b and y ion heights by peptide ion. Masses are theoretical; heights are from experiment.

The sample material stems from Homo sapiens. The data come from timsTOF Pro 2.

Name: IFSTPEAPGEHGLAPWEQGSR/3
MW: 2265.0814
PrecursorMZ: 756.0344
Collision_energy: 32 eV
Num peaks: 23
261.160 55 b2
348.192 47 b3
449.239 75 b4
546.292 11 b5
550.778 43 y10++
576.274 11 y5
612.288 52 b12++
619.307 25 y11++
712.339 45 y13++
746.372 24 b7
752.875 53 b15++
760.866 34 y14++
762.353 22 y6
859.406 10 y7
909.432 100 y17++
910.436 74 b17++
930.443 12 y8
959.956 44 y18++
974.465 25 b18++
1003.472 77 y19++
1029.489 33 b10
1043.527 23 y9
1077.006 14 y20++

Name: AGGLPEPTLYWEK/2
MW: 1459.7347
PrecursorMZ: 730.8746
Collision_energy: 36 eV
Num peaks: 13
299.171 79 b4
396.224 27 b5
462.235 38 y3
525.267 59 b6
625.298 95 y4
738.382 26 y5
836.451 29 b9
839.430 48 y6
936.483 100 y7
999.515 12 b10
1065.525 12 y8
1162.578 89 y9
1185.594 51 b11

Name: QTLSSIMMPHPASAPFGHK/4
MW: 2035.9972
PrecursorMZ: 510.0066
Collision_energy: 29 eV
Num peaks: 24
293.161 57 y5++
341.193 90 y3
343.198 32 b3
372.195 43 y7++
456.240 100 y9++
488.262 97 y4
517.262 40 b5
524.770 64 y10++
573.296 24 y11++
585.314 53 y5
612.299 28 b11++
630.346 10 b6
638.816 43 y12++
656.352 23 y6
691.334 35 b13++
704.337 56 y13++
743.383 23 y7
775.379 48 b15++
804.395 12 y15++
814.421 38 y8
904.453 10 y17++
911.473 43 y9
1048.532 34 y10
1145.585 21 y11

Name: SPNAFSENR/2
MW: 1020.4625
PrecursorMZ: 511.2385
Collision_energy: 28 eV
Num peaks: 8
299.135 45 b3
370.172 58 b4
505.237 32 y4
604.273 17 b6
652.305 100 y5
723.342 78 y6
733.315 71 b7
837.385 43 y7

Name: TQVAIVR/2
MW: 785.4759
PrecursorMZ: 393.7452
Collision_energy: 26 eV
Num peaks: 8
230.114 19 b2
274.187 15 y2
329.182 8 b3
387.271 16 y3
458.309 55 y4
513.303 2 b5
557.377 100 y5
685.436 11 y6

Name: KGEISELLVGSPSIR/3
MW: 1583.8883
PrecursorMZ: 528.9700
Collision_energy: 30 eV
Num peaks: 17
236.648 17 y4++
280.164 29 y5++
315.166 23 b3
375.235 24 y3
428.250 14 b4
471.293 27 y9++
472.288 52 y4
515.282 12 b5
559.320 28 y5
616.341 100 y6
644.325 36 b6
715.410 36 y7
757.409 35 b7
828.494 15 y8
870.493 18 b8
969.562 7 b9
1026.583 6 b10

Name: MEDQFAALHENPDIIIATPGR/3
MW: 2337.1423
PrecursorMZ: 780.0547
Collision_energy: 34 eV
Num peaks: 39
261.090 16 b2
307.685 21 y6++
329.193 31 y3
364.227 9 y7++
376.117 36 b3
420.769 34 y8++
430.241 39 y4
501.278 68 y5
504.176 25 b4
526.809 35 y10++
586.756 8 b10++
614.362 100 y6
643.777 19 b11++
651.244 37 b5
692.304 15 b12++
716.881 9 y13++
722.281 9 b6
727.446 43 y7
749.817 41 b13++
773.423 13 y14++
793.319 5 b7
806.359 35 b14++
808.941 25 y15++
840.530 16 y8
844.460 36 y16++
862.901 19 b15++
906.403 9 b8
917.994 33 y17++
919.443 24 b16++
955.557 4 y9
982.023 32 y18++
1005.485 4 b18++
1039.537 29 y19++
1052.610 16 y10
1082.523 13 b20++
1104.058 21 y20++
1166.653 4 y11
1286.547 4 b11
1295.695 4 y12

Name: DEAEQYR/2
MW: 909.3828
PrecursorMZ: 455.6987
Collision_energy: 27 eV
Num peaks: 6
245.077 45 b2
338.182 14 y2
466.241 62 y3
595.283 70 y4
666.321 100 y5
795.363 14 y6

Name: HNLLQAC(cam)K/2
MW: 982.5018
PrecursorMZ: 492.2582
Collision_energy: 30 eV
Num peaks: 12
252.109 33 b2
307.143 84 y2
365.193 28 b3
378.181 59 y3
478.277 100 b4
506.239 63 y4
606.336 83 b5
619.323 100 y5
677.373 48 b6
732.407 52 y6
837.404 32 b7
846.450 72 y7